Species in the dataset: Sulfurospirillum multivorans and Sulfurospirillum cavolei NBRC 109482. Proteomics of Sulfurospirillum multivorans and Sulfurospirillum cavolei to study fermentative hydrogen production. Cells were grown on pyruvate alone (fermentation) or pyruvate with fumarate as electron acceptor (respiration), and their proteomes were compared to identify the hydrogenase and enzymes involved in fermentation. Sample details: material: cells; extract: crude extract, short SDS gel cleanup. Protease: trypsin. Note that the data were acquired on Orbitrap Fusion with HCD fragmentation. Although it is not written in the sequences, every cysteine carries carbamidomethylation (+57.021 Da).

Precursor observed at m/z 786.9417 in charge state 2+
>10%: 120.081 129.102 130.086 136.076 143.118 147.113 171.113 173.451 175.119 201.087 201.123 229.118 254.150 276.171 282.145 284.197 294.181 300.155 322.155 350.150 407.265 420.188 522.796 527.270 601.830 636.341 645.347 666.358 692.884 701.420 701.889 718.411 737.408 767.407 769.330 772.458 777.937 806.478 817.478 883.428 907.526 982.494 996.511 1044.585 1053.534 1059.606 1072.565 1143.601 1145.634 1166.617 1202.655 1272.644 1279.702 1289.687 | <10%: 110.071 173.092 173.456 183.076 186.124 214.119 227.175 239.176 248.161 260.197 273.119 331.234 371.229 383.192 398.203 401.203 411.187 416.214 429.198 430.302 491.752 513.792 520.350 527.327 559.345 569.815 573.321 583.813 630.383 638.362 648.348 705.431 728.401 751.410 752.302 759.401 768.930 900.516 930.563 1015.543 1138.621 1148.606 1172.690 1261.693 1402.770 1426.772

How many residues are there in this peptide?
Peptide length = 15 residues.

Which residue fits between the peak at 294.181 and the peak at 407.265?
With a residue mass of 113.084, leucine or isoleucine (L/I) matches the gap of 113.084.

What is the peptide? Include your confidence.
  VALSGTHTTNALLFK (almost certain)

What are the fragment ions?
| m/z | ion |
|---|---|
| 147.113 | y1 |
| 294.181 | y2 |
| 407.265 | y3 |
| 520.350 | y4 |
| 705.431 | y6 |
| 806.478 | y7 |
| 907.526 | y8 |
| 1044.585 | y9 |
| 522.796 | y9++ |
| 1145.634 | y10 |
| 573.321 | y10++ |
| 1202.655 | y11 |
| 601.830 | y11++ |
| 1289.687 | y12 |
| 645.347 | y12++ |
| 1402.770 | y13 |
| 701.889 | y13++ |
| 737.408 | y14++ |
| 171.113 | b2 |
| 284.197 | b3 |
| 371.229 | b4 |
| 666.358 | b7 |
| 767.407 | b8 |
| 982.494 | b10 |
| 491.752 | b10++ |
| 1053.534 | b11 |
| 527.270 | b11++ |
| 1166.617 | b12 |
| 583.813 | b12++ |
| 1279.702 | b13 |
| 1426.772 | b14 |
| 129.102 | y1-H2O |
| 130.086 | y1-NH3 |
| 276.171 | y2-H2O |
| 513.792 | y9-H2O++ |
| 636.341 | y12-H2O++ |
| 692.884 | y13-H2O++ |
| 728.401 | y14-H2O++ |
| 648.348 | b7-H2O |
| 1148.606 | b12-H2O |
| 1261.693 | b13-H2O |
| 143.118 | a2 |
| 638.362 | a7 |
| 1138.621 | a12 |
| 777.937 | prec-H2O++ |
| 201.123 | int. LS |
| 227.175 | int. LL |
| 110.071 | imm(H) |
| 120.081 | imm(F) |

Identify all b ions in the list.
b2, b3, b4, b7, b8, b10, b11, b12, b13 and b14.

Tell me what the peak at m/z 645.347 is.
The signal at m/z 645.347 corresponds to y12++, namely the last 12 residues (SGTHTTNALLFK), charge 2+.

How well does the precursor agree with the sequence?
Theory gives m/z 786.9408; the error is then +1.1 ppm.